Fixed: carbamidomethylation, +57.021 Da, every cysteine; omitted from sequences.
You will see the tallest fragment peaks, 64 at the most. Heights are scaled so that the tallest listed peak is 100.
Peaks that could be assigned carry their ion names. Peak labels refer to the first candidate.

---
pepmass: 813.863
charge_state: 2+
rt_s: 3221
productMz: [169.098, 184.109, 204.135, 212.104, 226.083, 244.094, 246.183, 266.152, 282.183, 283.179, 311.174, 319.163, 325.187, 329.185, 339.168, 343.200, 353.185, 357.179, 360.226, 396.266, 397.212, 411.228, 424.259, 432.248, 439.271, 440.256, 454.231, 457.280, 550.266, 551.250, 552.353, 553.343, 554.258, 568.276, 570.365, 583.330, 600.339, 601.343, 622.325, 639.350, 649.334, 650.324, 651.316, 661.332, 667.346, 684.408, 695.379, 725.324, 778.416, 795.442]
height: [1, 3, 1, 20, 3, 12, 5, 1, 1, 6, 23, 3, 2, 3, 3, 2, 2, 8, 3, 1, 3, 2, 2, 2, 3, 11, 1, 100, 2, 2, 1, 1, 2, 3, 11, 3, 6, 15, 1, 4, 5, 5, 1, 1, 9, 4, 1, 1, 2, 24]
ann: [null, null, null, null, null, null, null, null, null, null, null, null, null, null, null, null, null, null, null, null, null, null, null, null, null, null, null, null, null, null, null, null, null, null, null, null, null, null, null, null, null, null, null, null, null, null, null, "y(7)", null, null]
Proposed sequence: LCDEEAALTSTGM(ox)GR 0.60

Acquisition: Taxon: Bombyx mori. The sample: material: whole animal; time: egg, freshly laid (white); stage: egg. The proteins underwent trypsin digestion. Instrument used: Orbitrap Exploris 480. Fragmentation used: HCD.